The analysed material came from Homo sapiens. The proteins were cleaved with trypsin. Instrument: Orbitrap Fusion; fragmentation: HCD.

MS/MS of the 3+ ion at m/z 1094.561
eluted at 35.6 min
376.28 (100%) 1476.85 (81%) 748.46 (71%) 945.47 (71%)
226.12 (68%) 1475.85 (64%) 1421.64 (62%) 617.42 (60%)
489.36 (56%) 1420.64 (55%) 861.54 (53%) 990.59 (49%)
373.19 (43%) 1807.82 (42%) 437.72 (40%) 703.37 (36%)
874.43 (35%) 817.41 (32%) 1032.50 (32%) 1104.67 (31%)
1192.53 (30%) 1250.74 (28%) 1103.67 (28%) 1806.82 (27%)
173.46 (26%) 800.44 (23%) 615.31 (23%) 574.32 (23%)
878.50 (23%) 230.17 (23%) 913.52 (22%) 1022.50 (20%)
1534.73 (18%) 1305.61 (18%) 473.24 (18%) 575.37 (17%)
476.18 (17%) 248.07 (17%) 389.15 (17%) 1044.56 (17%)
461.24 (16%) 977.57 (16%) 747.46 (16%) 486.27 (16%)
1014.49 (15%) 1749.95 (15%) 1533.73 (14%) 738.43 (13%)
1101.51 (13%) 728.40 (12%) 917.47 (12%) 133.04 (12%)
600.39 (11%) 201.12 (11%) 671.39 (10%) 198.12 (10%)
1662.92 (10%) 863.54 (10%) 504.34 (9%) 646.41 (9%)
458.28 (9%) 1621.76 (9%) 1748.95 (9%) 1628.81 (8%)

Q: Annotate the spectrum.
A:
m/z 376.28: y1+
m/z 489.36: y2+
m/z 617.42: y3+
m/z 748.46: y4+
m/z 861.54: y5+
m/z 990.59: y6+
m/z 1103.67: y7+
m/z 1250.74: y8+
m/z 1475.85: y10+
m/z 738.43: y10++
m/z 1748.95: y13+
m/z 461.24: b2+
m/z 574.32: b3+
m/z 703.37: b4+
m/z 817.41: b5+
m/z 874.43: b6+
m/z 945.47: b7+
m/z 1032.50: b8+
m/z 1192.53: b9+
m/z 1305.61: b10+
m/z 1420.64: b11+
m/z 1533.73: b12+
m/z 1806.82: b15+
m/z 600.39: y3-NH3+
m/z 1014.49: b8-H2O+
m/z 917.47: a7+
m/z 198.12: int. PQ-CO
m/z 201.12: int. IS
m/z 226.12: int. PQ
m/z 248.07: int. SC[+57.0215]
m/z 373.19: int. PQF
m/z 389.15: int. C[+57.0215]ID
m/z 476.18: int. SC[+57.0215]ID
m/z 486.27: int. PQFL
m/z 615.31: int. PQFLE
m/z 728.40: int. PQFLEL
m/z 133.04: immonium C(cam)
m/z 230.17: cleaved tag
m/z 1104.67: y7+ 13C
m/z 1421.64: b11+ 13C
m/z 1476.85: y10+ 13C
m/z 1534.73: b12+ 13C
m/z 1749.95: y13+ 13C
m/z 1807.82: b15+ 13C

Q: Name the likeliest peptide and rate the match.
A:
- [+229.1629]-AC[+57.0215]IENGASC[+57.0215]IDISGEPQFLELMQLK[+229.1629] - near certain, 99%

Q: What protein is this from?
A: Saccharopine dehydrogenase-like oxidoreductase (SCCPDH, Q8NBX0), residues 112 to 136.

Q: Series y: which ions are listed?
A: y1, y2, y3, y4, y5, y6, y7, y8, y10 and y13.